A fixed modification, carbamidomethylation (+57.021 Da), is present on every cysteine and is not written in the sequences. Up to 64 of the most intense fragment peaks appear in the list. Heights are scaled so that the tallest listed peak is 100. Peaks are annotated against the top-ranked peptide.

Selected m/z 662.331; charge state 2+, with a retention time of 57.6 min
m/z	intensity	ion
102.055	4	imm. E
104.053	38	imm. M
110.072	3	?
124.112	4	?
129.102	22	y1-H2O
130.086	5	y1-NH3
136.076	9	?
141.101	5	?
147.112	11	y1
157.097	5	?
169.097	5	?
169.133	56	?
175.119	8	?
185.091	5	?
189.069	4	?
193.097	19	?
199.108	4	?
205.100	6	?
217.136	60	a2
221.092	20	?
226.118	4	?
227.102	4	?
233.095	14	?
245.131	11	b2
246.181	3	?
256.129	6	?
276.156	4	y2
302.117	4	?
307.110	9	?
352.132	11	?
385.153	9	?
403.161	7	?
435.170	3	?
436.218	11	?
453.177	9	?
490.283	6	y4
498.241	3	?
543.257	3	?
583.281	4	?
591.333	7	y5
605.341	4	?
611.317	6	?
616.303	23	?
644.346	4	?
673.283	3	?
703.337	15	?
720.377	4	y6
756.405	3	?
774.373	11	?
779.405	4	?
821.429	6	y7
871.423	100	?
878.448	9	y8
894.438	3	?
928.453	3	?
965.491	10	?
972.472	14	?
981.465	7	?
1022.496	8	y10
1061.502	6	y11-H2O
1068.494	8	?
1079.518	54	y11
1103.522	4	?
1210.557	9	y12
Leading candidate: IMGGSGTETTLEK (0.90)
Modifications: none; Chemical formula: C54H94N14O22S; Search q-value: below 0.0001; Observed mass: 1322.647 Da
Likely interfering peptide: GYMTPASPAGSER (2+, m/z 662.30): 175.119: y1, 221.092: b2, 352.132: b3, 453.177: b4, 616.303: y6, 703.337: y7, 774.373: y8, 871.423: y9, 972.472: y10

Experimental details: Organisms in this study: Macaca mulatta and Rattus norvegicus. Sample details: material: dorsolateral prefrontal cortex; time: 28.6 years of age; age group: aged; extract: heat-stable fraction, total lysate (unenriched). Peptides were generated by digestion with trypsin. Instrument | Q Exactive.